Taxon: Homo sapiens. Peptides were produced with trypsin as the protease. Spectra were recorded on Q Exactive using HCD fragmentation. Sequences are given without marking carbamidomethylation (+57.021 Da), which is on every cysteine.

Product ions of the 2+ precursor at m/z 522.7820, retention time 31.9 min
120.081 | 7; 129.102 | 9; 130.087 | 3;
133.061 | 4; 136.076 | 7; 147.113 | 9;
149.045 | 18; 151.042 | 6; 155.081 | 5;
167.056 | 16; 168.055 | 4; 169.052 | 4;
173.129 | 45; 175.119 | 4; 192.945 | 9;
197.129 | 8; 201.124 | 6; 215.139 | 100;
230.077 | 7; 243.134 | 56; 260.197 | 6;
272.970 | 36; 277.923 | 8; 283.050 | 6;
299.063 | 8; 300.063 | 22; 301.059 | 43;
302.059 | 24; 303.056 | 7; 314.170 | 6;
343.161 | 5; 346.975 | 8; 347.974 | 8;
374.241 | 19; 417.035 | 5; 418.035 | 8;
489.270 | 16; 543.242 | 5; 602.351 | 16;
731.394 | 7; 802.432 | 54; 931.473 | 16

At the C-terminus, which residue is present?
Residue: lysine (K).

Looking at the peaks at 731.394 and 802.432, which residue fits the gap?
Peak-to-peak difference 71.038; matches alanine (A), residue mass 71.037.

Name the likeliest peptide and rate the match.
#1 LQ(+0.98)AEIDNIK | 0.99

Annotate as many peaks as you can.
147.113 -> y_1, 260.197 -> y_2, 374.241 -> y_3, 489.270 -> y_4, 602.351 -> y_5, 731.394 -> y_6, 802.432 -> y_7, 931.473 -> y_8, 243.134 -> b_2, 314.170 -> b_3, 129.102 -> y_1-H2O, 130.087 -> y_1-NH3, 215.139 -> a_2, 230.077 -> internal DN, 343.161 -> internal IDN

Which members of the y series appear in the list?
y1, y2, y3, y4, y5, y6, y7 and y8.

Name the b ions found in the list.
b2 and b3.